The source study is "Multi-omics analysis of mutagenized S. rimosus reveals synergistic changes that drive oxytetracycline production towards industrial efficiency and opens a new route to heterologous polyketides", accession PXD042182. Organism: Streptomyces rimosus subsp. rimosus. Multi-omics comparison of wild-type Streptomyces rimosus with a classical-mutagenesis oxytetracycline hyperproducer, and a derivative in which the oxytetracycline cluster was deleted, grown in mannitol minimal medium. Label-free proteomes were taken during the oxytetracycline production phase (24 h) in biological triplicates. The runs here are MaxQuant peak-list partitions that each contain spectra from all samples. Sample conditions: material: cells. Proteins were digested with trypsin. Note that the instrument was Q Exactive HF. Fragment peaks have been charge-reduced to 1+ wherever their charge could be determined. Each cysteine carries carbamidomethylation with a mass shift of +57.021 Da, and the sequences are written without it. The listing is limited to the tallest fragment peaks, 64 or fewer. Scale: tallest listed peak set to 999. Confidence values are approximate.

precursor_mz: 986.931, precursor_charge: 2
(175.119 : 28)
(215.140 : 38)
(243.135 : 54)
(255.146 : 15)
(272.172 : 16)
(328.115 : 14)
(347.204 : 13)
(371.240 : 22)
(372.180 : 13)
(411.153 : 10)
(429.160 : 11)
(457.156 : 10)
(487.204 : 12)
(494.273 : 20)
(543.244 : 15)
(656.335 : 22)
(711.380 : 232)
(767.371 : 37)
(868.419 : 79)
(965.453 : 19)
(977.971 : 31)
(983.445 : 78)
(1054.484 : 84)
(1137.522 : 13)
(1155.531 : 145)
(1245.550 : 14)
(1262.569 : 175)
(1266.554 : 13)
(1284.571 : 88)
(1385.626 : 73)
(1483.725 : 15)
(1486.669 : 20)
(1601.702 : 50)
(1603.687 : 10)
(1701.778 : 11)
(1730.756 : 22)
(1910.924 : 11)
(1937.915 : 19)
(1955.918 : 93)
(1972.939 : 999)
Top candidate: LEEDTTETADTGSEFATR
Chance of being right: 0.99
Formula: C80H125N21O37 | Monoisotopic mass: 1971.8545 Da | Share of listed intensity explained: 32% | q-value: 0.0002 | Protein: Erythronolide synthase, modules 1 and 2 (eryA4, A0ABY3YT70)
Assignments: {"y1": 175.119, "y3": 347.204, "y4": 494.273, "y7": 767.371, "y8": 868.419, "y9": 983.445, "y10": 1054.484, "y11": 1155.531, "y12": 1284.571, "y13": 1385.626, "y14": 1486.669, "y15": 1601.702, "b2": 243.135, "b3": 372.180, "b4": 487.204, "y11-H2O": 1137.522, "y12-H2O": 1266.554, "a2": 215.140}